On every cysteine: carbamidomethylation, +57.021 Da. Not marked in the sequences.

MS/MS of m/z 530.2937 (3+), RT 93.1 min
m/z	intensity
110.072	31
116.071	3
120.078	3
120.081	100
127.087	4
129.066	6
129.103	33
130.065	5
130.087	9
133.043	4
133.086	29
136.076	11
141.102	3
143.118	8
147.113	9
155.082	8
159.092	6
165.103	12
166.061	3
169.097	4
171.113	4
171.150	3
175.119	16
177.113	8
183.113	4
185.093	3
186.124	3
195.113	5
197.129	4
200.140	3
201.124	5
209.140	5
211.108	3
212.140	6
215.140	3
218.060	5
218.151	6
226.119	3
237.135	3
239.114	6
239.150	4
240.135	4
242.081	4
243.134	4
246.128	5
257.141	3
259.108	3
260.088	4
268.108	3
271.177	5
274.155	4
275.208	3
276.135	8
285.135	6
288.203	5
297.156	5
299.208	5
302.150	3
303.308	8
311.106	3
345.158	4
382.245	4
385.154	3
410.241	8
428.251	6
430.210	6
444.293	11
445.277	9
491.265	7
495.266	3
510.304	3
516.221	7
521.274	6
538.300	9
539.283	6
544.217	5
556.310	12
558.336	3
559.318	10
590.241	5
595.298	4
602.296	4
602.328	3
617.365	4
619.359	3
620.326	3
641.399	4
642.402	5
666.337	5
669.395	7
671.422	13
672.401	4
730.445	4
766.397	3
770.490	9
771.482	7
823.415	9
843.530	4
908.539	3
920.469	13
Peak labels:
147.11	y1
218.15	y2
491.27	y4
766.40	y6
823.42	y7
920.47	y8
186.12	b2
299.21	b3
428.25	b4
556.31	b5
669.40	b6
129.10	y1-H2O
130.09	y1-NH3
200.14	y2-H2O
201.12	y2-NH3
602.30	y5-NH3
169.10	b2-NH3
141.10	b3-H2O^2+
410.24	b4-H2O
538.30	b5-H2O
539.28	b5-NH3
641.40	a6
302.15	internal PGF
345.16	internal CLA
430.21	internal PGFQ
590.24	internal PGFQC
120.08	imm(F)
133.04	imm(C(cam))
Leading candidate: KGLEQIPGFQCLAK (confidence 90%)
Modified residues: only the fixed ones; Molecular formula: C71H117N19O20S; Mass error: +9.4 ppm; Bond coverage: 10 of 13; Measured neutral mass: 1587.859 Da
Likely also present: FQSGDFHVINGVLR, charge 3, m/z 530.28; its peaks: y1 175.12, b2 276.14, y2 288.20, y4 444.29, y5 558.34, y6 671.42, y7 770.49

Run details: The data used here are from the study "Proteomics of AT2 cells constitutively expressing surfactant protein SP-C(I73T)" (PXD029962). Sample from Mus musculus. Sample details: strain: C57BL/6J; material: isolated lung alveolar type 2 cells; genotype: Sftpc I73T knock-in (I73T/CreERT). Digestion protease: trypsin. Spectra were acquired by HCD fragmentation; the instrument was Q Exactive HF.